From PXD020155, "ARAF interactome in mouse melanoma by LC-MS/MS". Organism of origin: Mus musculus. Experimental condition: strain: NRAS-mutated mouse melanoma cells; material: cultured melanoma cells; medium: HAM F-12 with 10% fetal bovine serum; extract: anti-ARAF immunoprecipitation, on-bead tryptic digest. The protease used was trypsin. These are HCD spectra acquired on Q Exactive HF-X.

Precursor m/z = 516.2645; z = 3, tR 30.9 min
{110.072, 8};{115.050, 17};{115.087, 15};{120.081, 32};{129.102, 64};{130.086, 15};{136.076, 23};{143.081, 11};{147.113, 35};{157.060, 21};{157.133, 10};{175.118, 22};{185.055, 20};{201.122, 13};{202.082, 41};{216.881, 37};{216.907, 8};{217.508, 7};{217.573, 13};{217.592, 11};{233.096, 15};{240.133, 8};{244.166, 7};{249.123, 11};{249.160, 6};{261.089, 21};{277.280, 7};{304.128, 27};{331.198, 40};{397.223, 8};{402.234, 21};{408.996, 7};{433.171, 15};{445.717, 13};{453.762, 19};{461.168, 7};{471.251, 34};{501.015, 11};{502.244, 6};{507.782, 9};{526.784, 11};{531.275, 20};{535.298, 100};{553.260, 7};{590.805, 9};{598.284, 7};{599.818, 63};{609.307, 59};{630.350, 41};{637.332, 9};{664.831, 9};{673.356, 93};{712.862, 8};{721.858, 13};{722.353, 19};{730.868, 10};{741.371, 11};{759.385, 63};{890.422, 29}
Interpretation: SNFEYLRGNYRK 99%
PTMs: none
Theoretical neutral mass: 1545.7688 Da
Mass error: +1.8 ppm
Matched intensity: 46%
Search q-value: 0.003
Neutral mass: 1545.772 Da
Stretches of unproven order: S1-N2, G8-R11
Peak identities:
{110.072, 8} = none;{115.050, 17} = none;{115.087, 15} = none;{120.081, 32} = immonium F;{129.102, 64} = y1-H2O;{130.086, 15} = y1-NH3;{136.076, 23} = immonium Y;{143.081, 11} = none;{147.113, 35} = y1;{157.060, 21} = none;{157.133, 10} = none;{175.118, 22} = none;{185.055, 20} = b2-NH3;{201.122, 13} = none;{202.082, 41} = b2;{216.881, 37} = none;{216.907, 8} = none;{217.508, 7} = none;{217.573, 13} = none;{217.592, 11} = none;{233.096, 15} = none;{240.133, 8} = none;{244.166, 7} = none;{249.123, 11} = none;{249.160, 6} = none;{261.089, 21} = none;{277.280, 7} = none;{304.128, 27} = none;{331.198, 40} = none;{397.223, 8} = y6++;{402.234, 21} = none;{408.996, 7} = none;{433.171, 15} = none;{445.717, 13} = none;{453.762, 19} = y7++;{461.168, 7} = b4-NH3;{471.251, 34} = none;{501.015, 11} = none;{502.244, 6} = none;{507.782, 9} = none;{526.784, 11} = y8-NH3++;{531.275, 20} = none;{535.298, 100} = y8++;{553.260, 7} = none;{590.805, 9} = y9-H2O++;{598.284, 7} = none;{599.818, 63} = y9++;{609.307, 59} = none;{630.350, 41} = none;{637.332, 9} = y5;{664.831, 9} = y10-NH3++;{673.356, 93} = y10++;{712.862, 8} = none;{721.858, 13} = y11-NH3++;{722.353, 19} = y11-NH3++ iso1;{730.868, 10} = none;{741.371, 11} = none;{759.385, 63} = none;{890.422, 29} = none
Probably co-isolated: AAMEVEAPSK [z=2] - 143.081 = b2; 331.198 = y3; 402.234 = y4; 531.275 = y5; 759.385 = y7; 890.422 = y8